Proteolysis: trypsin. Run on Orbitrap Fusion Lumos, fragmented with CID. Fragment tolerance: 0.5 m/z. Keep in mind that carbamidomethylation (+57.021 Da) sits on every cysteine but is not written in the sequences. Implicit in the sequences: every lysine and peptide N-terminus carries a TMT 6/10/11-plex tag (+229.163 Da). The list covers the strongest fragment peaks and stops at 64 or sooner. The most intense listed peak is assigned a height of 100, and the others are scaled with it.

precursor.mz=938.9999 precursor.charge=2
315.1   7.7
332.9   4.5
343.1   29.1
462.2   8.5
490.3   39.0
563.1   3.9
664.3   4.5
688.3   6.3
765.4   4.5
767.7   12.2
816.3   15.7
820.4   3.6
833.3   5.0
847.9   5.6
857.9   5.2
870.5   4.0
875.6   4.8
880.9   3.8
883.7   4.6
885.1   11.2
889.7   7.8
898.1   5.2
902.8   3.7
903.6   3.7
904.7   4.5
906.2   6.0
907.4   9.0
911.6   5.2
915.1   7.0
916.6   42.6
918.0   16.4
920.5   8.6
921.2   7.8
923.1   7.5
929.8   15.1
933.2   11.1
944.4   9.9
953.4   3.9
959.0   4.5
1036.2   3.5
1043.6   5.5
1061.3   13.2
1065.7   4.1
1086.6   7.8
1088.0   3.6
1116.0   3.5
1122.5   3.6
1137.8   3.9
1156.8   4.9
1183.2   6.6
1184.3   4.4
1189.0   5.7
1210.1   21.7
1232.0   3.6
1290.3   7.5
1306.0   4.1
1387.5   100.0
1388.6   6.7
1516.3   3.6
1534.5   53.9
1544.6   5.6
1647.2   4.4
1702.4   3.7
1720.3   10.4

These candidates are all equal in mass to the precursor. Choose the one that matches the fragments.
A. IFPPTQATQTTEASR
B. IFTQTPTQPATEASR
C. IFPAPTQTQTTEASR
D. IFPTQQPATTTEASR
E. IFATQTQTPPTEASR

D = IFPTQQPATTTEASR.

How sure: almost certain
Fragment annotation:
315.1	a1
332.9	y3
343.1	b1
462.2	a2 or y4
490.3	b2
563.1	y5
664.3	y6
688.3	b4
767.7	y14^2
816.3	b5
915.1	y9-18
929.8	precursor-18^2
933.2	y9
944.4	b6
1061.3	y10
1290.3	y12
1387.5	y13
1388.6	y13 M+1
1534.5	y14
1544.6	b12